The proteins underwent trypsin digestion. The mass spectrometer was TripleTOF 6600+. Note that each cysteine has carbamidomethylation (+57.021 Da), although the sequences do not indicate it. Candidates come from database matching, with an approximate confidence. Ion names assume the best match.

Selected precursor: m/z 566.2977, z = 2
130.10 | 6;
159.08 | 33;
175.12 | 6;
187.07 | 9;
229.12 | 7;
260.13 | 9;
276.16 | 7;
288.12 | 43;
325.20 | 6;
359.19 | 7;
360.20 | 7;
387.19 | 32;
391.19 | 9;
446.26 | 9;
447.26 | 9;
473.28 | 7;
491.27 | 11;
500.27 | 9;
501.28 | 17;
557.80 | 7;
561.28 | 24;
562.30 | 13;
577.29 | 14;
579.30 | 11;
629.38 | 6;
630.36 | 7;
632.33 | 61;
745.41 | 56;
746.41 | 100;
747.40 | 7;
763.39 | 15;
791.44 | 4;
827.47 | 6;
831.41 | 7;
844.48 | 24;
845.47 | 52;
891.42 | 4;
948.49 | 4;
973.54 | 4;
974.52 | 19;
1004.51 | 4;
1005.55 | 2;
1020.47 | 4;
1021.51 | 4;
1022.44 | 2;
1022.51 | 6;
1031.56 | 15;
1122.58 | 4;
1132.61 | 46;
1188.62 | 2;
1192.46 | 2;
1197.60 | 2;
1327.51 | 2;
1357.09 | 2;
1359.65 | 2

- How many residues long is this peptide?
  Number of residues: 11.

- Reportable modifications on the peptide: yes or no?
  No modifications to list.

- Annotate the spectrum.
  - 276.16: y2 +EK
- 446.26: y4 +GI
- 561.28: y5 +D
- 632.33: y6 +A
- 745.41: y7 +L
- 844.48: y8 +V
- 973.54: y9 +E
- 159.08: b2 +TG
- 288.12: b3 +E
- 387.19: b4 +V
- 500.27: b5 +L
- 359.19: a4

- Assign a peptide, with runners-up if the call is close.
  TGEVLADGIEK
Estimated confidence: secure, 99%
Competing matches: none close

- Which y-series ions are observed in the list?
  y2, y4, y5, y6, y7, y8 and y9.